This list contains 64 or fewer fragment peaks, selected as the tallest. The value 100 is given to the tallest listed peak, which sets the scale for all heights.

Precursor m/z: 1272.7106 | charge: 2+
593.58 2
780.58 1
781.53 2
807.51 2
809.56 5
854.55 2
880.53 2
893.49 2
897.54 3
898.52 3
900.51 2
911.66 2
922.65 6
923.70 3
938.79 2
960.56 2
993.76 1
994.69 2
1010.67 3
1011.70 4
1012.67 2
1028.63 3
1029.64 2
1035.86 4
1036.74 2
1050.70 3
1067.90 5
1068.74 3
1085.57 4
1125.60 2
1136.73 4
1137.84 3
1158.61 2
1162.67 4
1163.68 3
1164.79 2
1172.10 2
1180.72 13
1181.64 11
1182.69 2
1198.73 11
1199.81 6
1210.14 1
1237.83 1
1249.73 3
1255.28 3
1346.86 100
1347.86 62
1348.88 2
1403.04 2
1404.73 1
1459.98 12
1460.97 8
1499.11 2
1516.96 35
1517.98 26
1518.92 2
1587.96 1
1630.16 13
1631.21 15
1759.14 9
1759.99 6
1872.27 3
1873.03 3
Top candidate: WTSINALELGIPLTIITESVFAR
Estimated confidence: almost certain, 99%
Modifications: none
Molecular formula: C118H190N28O34
Monoisotopic mass: 2543.3999 Da
Matched intensity: 83%
Cleavages seen: 11 of 22
Protein match: 6-phosphogluconate dehydrogenase, decarboxylating (gnd, Q931R3)
Measured neutral mass: 2543.407 Da
Marked peaks: 1346.86 y12, 1347.86 y12 isotope, 1516.96 y14, 1517.98 y14 isotope, 1631.21 y15 isotope, 1180.72 b11-H2O, 1630.16 y15, 1459.98 y13, 1198.73 b11, 1181.64 b11-H2O isotope, 1759.14 y16, 1460.97 y13 isotope, 1199.81 b11 isotope, 922.65 y8, 1759.99 y16 isotope, 809.56 y7, 1011.70 b9-NH3, 1136.73 y10, 1035.86 y9, 1872.27 y17, 1028.63 b9, 897.54 b8-H2O, 1249.73 y11, 1010.67 b9-H2O, 923.70 y8 isotope, 1137.84 y10 isotope, 1036.74 y9 isotope, 1012.67 b9-NH3 isotope, 1029.64 b9 isotope

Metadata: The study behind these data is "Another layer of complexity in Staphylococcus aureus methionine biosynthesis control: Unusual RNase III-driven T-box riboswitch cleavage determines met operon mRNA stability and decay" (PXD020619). Taxonomy: Staphylococcus aureus subsp. aureus str. Newman. Digestion enzyme: trypsin. Which fragmentation method? CID. Fragment tolerance: 0.5 m/z.